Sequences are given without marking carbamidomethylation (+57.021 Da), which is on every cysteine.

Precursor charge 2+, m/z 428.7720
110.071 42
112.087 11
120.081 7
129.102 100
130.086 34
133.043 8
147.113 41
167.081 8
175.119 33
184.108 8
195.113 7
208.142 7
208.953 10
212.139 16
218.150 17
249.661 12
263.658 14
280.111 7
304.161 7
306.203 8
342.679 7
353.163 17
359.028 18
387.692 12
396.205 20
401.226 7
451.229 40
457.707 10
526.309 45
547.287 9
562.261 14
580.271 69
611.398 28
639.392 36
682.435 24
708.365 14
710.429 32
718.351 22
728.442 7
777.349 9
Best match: IRQQLAK
Match confidence: 0.85
Runners-up: none of these (prob. 0.15)
Chemical formula: C37H69N13O10 | Calculated mass: 855.5290 Da | Backbone bonds with an ion: 3 of 6 | Neutral mass: 855.529 Da
Fragment matches: {"y1": 147.113, "y2": 218.150, "b4": 526.309, "b4(2+)": 263.658, "b5": 639.392, "b6": 710.429, "y1-H2O": 129.102, "y1-NH3": 130.086, "a5": 611.398, "a6": 682.435, "imm. R-NH3": 112.087}

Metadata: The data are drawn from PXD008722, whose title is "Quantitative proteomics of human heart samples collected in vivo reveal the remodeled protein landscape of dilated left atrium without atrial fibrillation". The biological source of the sample is Homo sapiens. Sample details: material: right atrium biopsy; clinical group: mitral valve regurgitation; fraction: 1. The protease here was trypsin. Fragmentation: HCD; instrument: Q Exactive.